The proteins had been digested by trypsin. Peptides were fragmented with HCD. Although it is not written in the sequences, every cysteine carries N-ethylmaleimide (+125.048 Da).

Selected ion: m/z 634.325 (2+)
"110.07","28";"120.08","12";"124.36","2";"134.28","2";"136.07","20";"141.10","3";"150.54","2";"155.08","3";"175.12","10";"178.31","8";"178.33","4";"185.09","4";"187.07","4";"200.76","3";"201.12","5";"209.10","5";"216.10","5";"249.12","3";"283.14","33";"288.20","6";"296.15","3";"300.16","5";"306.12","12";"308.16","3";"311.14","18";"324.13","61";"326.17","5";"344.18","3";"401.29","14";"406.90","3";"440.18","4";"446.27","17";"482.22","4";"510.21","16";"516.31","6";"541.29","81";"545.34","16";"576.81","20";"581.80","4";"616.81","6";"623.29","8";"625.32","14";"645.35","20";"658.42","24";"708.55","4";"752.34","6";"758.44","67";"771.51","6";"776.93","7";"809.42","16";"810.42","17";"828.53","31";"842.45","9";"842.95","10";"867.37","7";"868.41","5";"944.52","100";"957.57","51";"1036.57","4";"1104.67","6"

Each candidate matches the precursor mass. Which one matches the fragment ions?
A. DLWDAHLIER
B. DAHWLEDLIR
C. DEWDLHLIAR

B, namely DAHWLEDLIR. Ion matches (b and y): 2 for A, 14 for B and 2 for C.

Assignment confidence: 98%
Fragment matches:
H immonium	110.07
y1	175.12
b2	187.07
AH internal	209.10
y2	288.20
b3-H2O	306.12
b3	324.13
y3	401.29
b4	510.21
y4	516.31
y8++	541.29
y9++	576.81
b5	623.29
p-H2O++	625.32
y5	645.35
b6	752.34
y6	758.44
y7	944.52